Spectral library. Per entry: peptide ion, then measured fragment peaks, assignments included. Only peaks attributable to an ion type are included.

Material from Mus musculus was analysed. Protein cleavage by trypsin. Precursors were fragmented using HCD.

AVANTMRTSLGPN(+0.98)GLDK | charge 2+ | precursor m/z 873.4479
129.102	83	y1-H2O
130.086	48	y1-NH3
143.118	54	a2
147.113	100	y1
171.113	52	b2
201.124	12	int SL
242.150	12	b3
245.113	19	y2-NH3
262.140	72	y2
375.222	15	y3
432.245	97	y4
547.272	25	y5
644.324	20	y6
701.349	11	y7
744.387	10	b7
788.392	11	y15(2+)
932.462	21	b9
1017.549	38	a10
1045.541	32	b10
1074.567	11	a11
1102.565	54	b11
1314.649	60	b13
1599.769	8	b16
Reliability: secure

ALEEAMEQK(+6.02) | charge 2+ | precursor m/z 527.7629
102.055	7	E immonium
104.053	5	M immonium
135.122	16	y1-H2O
136.106	8	y1-NH3
153.133	15	y1
157.134	100	a2
185.129	30	b2
201.087	5	int EA
203.085	5	int AM
215.139	9	int LE-CO
231.098	12	int EE-CO
241.082	7	int EE-H2O
243.134	5	int LE
259.093	6	int EE
261.090	7	int ME
263.181	10	y2-H2O
264.165	18	y2-NH3
281.192	12	y2
312.119	9	int EEA-H2O
330.129	9	int EEA
332.127	5	int EAM
392.223	15	y3-H2O
410.234	11	y3
541.274	11	y4
612.312	15	y5
741.354	11	y6
852.387	6	y7-H2O
870.397	15	y7
Reliability: secure

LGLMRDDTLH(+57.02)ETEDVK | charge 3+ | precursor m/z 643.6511
110.072	14	H immonium
129.102	100	y1-H2O
130.086	55	y1-NH3
143.118	4	a2
147.113	84	y1
228.170	4	y2-H2O
246.181	71	y2
324.129	4	int H(+57.02)E
605.306	21	b10(2+)
637.645	4	p-H2O(3+)
669.826	11	b11(2+)
711.343	4	b12-H2O(2+)
711.845	5	b12-NH3(2+)
720.347	6	y6
775.866	4	b13-H2O(2+)
784.871	6	b13(2+)
801.393	11	b7
833.376	16	b14-H2O(2+)
842.384	54	b14(2+)
902.434	11	b8
1015.526	27	b9
Reliability: probable